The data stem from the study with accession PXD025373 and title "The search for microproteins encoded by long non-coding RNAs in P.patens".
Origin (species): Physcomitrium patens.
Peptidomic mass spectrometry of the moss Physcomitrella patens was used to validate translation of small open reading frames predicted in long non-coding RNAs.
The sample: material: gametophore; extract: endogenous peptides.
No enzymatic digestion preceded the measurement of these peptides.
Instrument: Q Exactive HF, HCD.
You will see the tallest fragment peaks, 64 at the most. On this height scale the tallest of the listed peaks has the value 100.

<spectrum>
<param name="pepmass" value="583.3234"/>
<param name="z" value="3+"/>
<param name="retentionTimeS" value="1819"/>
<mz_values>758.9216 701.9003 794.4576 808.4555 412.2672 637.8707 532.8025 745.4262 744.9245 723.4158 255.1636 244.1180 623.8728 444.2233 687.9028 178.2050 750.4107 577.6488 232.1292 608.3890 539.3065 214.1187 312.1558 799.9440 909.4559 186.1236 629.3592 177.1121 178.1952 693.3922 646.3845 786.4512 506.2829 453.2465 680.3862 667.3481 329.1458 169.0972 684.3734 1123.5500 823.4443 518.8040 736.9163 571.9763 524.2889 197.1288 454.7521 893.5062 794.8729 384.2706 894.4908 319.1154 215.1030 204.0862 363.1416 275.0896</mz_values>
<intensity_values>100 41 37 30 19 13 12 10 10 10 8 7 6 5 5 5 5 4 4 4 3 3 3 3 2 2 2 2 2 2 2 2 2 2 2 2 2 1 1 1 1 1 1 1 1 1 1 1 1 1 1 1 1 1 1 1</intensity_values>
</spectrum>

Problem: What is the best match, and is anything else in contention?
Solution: RAAIPVDNARPLQNVN (0.99)

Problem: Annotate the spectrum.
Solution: 232.1292 [y2] | 684.3734 [y6] | 412.2672 [b4] | 255.1636 [b5(2+)] | 608.3890 [b6] | 723.4158 [b7] | 454.7521 [b9(2+)] | 532.8025 [b10(2+)] | 637.8707 [b12(2+)] | 701.9003 [b13(2+)] | 758.9216 [b14(2+)] | 808.4555 [b15(2+)] | 214.1187 [y2-H2O] | 215.1030 [y2-NH3] | 329.1458 [y3-NH3] | 667.3481 [y6-NH3] | 823.4443 [y7-NH3] | 1123.5500 [y10-NH3] | 524.2889 [b10-NH3(2+)] | 629.3592 [b12-NH3(2+)] | 693.3922 [b13-NH3(2+)] | 750.4107 [b14-NH3(2+)] | 799.9440 [b15-NH3(2+)] | 384.2706 [a4] | 577.6488 [prec-NH3(3+)] | 197.1288 [PV internal] | 312.1558 [PVD internal] | 453.2465 [PLQN internal]

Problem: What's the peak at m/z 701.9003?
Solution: For m/z 701.9003, the assignment is b13(2+): the first 13 residues (RAAIPVDNARPLQ), charge 2+.

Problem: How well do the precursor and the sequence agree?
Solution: From the calculated m/z, 583.3236, an error of -0.3 ppm follows.